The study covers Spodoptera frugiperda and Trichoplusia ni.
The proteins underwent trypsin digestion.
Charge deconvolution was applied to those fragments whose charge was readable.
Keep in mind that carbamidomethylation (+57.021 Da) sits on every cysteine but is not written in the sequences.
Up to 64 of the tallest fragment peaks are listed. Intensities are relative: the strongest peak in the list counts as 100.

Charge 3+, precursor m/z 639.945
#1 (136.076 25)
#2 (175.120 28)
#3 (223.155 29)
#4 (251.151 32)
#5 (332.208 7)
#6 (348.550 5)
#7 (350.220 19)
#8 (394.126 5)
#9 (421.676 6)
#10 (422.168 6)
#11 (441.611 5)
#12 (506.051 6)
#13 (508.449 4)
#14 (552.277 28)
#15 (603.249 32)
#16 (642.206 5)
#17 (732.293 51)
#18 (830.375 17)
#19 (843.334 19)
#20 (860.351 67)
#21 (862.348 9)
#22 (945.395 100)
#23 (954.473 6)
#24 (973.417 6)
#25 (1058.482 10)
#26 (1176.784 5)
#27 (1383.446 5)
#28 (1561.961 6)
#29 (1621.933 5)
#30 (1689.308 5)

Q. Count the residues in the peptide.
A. 15 residues in total.

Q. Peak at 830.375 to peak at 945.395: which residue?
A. Between the peaks lies a gap of 115.020, matching aspartate (D), for which the residue mass is 115.027.

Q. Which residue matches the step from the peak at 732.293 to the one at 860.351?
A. The observed gap, 128.058, agrees with the residue mass of glutamine (Q), 128.059.

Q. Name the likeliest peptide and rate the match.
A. HLVSDYDDIQECMHR
How sure: confident, 99%

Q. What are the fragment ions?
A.
  136.076 imm. Y
  175.120 y1
  223.155 a2
  251.151 b2
  332.208 b3-H2O
  350.220 b3
  394.126 int(DYD)
  421.676 y6-H2O++
  422.168 y6-NH3++
  552.277 b5
  603.249 y4
  732.293 y5
  830.375 b7
  843.334 y6-NH3
  860.351 y6
  945.395 b8
  1058.482 b9

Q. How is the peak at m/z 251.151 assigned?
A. The ion b2 accounts for m/z 251.151: the first 2 residues (HL), charge 1+.

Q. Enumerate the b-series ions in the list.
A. b2, b3, b5, b7, b8 and b9.